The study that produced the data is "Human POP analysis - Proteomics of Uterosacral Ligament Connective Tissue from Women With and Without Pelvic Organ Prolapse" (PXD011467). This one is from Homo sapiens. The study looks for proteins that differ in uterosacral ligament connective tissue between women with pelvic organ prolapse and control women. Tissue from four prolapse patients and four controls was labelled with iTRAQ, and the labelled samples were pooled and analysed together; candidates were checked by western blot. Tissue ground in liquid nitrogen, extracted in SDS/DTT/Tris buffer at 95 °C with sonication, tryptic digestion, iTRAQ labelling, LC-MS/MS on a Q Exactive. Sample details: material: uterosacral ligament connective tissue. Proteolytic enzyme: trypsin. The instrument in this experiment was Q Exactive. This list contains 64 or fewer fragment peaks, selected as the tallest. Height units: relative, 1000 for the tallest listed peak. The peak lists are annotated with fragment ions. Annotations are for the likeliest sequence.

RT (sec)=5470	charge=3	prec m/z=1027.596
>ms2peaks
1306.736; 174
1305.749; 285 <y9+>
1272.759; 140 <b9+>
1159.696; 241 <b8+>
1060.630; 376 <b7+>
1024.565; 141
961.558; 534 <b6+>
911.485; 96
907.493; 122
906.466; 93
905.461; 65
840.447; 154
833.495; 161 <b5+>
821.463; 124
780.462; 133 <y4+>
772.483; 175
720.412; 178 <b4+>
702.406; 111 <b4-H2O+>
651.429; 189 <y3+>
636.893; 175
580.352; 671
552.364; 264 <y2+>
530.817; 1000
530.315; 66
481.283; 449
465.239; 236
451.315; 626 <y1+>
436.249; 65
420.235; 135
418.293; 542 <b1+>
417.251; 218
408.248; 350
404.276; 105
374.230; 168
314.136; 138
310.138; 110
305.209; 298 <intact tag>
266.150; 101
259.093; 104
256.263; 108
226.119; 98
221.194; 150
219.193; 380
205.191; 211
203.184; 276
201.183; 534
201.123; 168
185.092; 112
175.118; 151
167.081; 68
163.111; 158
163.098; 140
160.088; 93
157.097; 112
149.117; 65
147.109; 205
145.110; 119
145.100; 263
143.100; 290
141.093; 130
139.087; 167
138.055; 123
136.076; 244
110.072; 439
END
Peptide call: [iTRAQ8plex]-LNTSIQVVLLSATMPTDVLEVTK[iTRAQ8plex]
Assignment confidence: confident, 99%
Modified residues: an iTRAQ 8-plex tag on the N-terminus and an iTRAQ 8-plex tag on K23 | Chemical formula: C123[13C]14H238N32[15N]2O42S | Calculated monoisotopic mass: 3079.7664 Da | Intensity explained: 29% | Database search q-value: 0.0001 | Source protein: Eukaryotic initiation factor 4A-II (EIF4A2, Q14240) | Protein positions: 204-226 | Organism: Homo sapiens | Measured neutral mass: 3079.766 Da | Residues the ladder does not order: N2-S4, L10-M14, P15-L19